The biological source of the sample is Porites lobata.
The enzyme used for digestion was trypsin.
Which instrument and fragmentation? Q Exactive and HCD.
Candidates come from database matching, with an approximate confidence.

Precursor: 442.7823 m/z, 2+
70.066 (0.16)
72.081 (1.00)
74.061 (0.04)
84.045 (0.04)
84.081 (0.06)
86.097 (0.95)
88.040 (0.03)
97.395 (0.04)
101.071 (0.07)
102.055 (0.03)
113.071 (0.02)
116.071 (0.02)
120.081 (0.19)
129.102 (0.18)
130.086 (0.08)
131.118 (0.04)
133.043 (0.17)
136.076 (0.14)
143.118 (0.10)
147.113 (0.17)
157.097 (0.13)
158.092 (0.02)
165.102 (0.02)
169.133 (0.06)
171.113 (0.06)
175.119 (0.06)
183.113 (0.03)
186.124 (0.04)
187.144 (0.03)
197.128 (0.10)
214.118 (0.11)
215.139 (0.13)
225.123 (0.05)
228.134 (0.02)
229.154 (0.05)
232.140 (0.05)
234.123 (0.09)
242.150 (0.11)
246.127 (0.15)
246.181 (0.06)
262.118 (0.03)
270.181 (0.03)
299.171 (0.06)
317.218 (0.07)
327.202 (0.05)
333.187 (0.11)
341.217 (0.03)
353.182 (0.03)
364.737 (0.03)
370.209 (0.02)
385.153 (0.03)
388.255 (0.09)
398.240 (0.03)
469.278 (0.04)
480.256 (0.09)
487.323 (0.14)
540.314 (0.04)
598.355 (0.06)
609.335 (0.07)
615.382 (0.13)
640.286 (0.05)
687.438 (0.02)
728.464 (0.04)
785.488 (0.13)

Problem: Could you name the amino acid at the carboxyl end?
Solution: Residue: lysine (K).

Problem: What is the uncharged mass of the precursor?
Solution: 883.550 Da [(m/z − 1.00728) × 2].

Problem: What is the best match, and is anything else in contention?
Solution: VGLQVAAVK 0.99

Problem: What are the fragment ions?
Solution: 147.113 -> y1, 246.181 -> y2, 317.218 -> y3, 388.255 -> y4, 487.323 -> y5, 615.382 -> y6, 728.464 -> y7, 364.737 -> y7^2, 785.488 -> y8, 157.097 -> b2, 270.181 -> b3, 398.240 -> b4, 130.086 -> y1-NH3, 229.154 -> y2-NH3, 598.355 -> y6-NH3, 129.102 -> a2, 143.118 -> internal GL-CO, 171.113 -> internal GL, 228.134 -> internal QV, 242.150 -> internal LQ, 299.171 -> internal GLQ, 341.217 -> internal LQV, 370.209 -> internal QVAA, 72.081 -> immonium V, 84.045 -> immonium Q-NH3, 84.081 -> immonium K-NH3, 86.097 -> immonium L/I, 101.071 -> immonium Q

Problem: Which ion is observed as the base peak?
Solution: For m/z 72.081, the assignment is immonium V: the immonium ion of valine.

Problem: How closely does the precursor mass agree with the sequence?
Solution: Calculated m/z 442.7818 implies an error of +1.1 ppm.

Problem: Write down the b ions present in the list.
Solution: b2, b3 and b4.

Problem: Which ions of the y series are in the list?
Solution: y1, y2, y3, y4, y5, y6, y7 and y8.